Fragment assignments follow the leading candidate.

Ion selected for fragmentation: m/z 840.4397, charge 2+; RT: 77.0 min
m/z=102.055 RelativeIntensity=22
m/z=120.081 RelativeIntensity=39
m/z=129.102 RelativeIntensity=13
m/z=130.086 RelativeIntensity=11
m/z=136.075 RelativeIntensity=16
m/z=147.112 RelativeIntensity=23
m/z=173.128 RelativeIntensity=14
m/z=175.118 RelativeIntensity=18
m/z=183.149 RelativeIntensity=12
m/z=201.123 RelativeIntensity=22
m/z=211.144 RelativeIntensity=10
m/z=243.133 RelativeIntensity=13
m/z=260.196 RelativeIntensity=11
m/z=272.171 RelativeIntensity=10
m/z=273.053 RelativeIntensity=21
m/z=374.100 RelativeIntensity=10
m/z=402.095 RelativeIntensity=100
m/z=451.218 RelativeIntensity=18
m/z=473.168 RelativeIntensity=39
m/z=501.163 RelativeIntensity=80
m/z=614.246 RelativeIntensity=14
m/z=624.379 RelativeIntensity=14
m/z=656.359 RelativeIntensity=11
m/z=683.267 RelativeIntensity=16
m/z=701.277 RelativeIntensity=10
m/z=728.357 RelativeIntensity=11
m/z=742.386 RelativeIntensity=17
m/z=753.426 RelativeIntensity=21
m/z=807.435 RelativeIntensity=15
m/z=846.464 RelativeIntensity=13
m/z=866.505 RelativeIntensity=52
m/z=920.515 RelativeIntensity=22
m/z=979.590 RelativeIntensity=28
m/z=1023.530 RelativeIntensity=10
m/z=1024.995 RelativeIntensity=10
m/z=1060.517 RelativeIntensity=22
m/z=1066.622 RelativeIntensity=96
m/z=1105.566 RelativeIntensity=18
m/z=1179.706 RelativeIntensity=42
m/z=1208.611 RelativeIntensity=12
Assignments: y1 +K (147.112) | y2 +L (260.196) | y5 +NHL (624.379) | y6 +E (753.426) | y7 +L (866.505) | y8 +L (979.590) | y9 +S (1066.622) | y10 +L (1179.706) | b2 +C(pyrocam)E (273.053) | b3 +E (402.095) | b4 +V (501.163) | b5 +L (614.246) | b6 +S (701.277) | y1-H2O (129.102) | y1-NH3 (130.086) | b6-H2O (683.267) | a3 (374.100) | a4 (473.168) | int(LS-CO) (173.128) | int(LS) (201.123) | int(LE) (243.133) | immonium E (102.055)
Proposed peptides: {"C(pyrocam)EEVLSLLENHLLK": "75%", "something unlisted": "25%"}

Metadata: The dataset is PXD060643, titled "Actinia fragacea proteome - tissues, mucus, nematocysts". Biological source: Actinia fragacea. Sample details: material: nematocysts; extract: SDT buffer protein extract, trypsin digest. The peptides result from digestion with trypsin. The experiment used Q Exactive HF as its mass spectrometer.